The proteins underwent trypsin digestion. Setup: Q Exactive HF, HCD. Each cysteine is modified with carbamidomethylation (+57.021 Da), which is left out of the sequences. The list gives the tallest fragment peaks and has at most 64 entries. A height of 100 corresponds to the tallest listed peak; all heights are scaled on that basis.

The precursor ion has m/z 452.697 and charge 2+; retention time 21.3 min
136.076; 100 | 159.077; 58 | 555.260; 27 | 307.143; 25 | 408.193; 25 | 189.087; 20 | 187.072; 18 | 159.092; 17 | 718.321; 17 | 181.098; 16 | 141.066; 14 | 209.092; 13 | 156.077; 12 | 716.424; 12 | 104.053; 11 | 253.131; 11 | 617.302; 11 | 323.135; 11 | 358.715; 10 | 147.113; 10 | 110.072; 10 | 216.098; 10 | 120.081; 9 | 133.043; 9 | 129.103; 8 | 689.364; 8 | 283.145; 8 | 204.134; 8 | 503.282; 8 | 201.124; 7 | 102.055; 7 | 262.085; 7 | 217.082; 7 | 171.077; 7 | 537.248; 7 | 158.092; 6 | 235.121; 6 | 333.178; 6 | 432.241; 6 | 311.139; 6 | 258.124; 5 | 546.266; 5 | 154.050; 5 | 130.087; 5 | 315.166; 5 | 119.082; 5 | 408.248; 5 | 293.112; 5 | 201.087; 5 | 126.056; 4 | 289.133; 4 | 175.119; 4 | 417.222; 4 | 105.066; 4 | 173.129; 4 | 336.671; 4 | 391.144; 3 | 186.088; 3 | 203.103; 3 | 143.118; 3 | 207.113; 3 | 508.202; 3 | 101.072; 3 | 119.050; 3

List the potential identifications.
#1 DAYFTCK 99%

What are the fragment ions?
136.076: imm Y; 159.077: a(2); 555.260: y(4); 307.143: y(2); 408.193: y(3); 187.072: b(2); 718.321: y(5); 147.113: y(1); 120.081: imm F; 133.043: imm C(cam); 129.103: y(1)-H2O; 283.145: internal YF-CO; 262.085: internal TC; 537.248: y(4)-H2O; 311.139: internal YF; 130.087: y(1)-NH3; 289.133: y(2)-H2O

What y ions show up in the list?
y1, y2, y3, y4 and y5.

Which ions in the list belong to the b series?
b2.